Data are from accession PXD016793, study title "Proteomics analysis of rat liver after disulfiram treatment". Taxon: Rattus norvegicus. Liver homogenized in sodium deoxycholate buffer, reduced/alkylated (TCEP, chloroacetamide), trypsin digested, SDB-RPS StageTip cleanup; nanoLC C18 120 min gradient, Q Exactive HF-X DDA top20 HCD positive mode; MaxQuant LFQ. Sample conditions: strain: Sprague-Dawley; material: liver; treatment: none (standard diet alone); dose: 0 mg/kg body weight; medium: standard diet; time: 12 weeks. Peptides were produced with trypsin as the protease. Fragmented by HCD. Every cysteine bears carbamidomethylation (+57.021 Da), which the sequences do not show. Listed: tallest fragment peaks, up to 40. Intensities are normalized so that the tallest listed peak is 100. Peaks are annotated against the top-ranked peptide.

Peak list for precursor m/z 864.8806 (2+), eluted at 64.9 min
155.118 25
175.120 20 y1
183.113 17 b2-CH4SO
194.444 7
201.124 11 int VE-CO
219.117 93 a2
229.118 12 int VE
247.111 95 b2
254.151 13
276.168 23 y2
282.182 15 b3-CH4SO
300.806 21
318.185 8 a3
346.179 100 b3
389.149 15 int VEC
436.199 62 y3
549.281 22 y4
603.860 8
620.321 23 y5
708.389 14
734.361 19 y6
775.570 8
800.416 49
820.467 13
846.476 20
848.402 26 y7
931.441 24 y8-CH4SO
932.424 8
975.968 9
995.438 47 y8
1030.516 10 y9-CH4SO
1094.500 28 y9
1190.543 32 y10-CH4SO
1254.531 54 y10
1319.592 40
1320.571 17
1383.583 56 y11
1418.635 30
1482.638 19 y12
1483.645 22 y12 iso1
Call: M(+15.99)VVECVM(+15.99)NNAICTR, secure, 99%
Formula: C67H117N21O24S4 | Mass error: +0.2 ppm | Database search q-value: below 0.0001 | From protein: Fatty acid-binding protein 5 (Fabp5, P55053) | Location: 116-129 | Taxon: Rattus norvegicus | Neutral mass: 1727.747 Da